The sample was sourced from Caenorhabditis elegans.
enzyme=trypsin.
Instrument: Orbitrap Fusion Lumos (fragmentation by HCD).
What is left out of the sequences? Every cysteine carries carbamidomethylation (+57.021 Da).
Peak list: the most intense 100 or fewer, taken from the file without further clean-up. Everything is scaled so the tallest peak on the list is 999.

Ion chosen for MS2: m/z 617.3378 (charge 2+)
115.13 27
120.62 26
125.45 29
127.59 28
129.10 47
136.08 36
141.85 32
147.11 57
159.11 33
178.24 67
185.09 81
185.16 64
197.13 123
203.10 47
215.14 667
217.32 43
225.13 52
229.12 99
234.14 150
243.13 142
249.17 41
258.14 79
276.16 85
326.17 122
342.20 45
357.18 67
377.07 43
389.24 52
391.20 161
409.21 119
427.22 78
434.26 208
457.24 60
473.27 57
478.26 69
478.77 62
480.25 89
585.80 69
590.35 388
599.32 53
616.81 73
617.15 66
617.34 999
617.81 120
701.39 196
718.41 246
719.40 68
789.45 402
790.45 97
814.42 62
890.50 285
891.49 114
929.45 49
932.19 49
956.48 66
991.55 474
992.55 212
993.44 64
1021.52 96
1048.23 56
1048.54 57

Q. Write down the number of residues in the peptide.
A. 12 residues.

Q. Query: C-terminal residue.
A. Lysine (K)

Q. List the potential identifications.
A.
1. EITTAQGVTVSK, 0.99

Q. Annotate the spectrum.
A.
y1: 147.11
y2: 234.14
y4: 434.26
y6: 590.35
y7: 718.41
y8: 789.45
y9: 890.50
y10: 991.55
b2: 243.13
y1-H2O: 129.10
y7-NH3: 701.39
b2-H2O: 225.13
b3-H2O: 326.17
b4-H2O: 427.22
a2: 215.14
p++: 617.34
internal TT-H2O: 185.09
internal TT: 203.10
internal GVT: 258.14
y8 isotope: 790.45
y10 isotope: 992.55

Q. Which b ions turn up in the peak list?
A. b2.

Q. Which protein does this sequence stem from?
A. Muscle M-line assembly protein unc-89 (unc-89, O01761), residues 1922 to 1933; it is shared, with other genes numbering 1.

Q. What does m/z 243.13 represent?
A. m/z 243.13 represents b2, namely the first 2 residues (EI), charge 1+.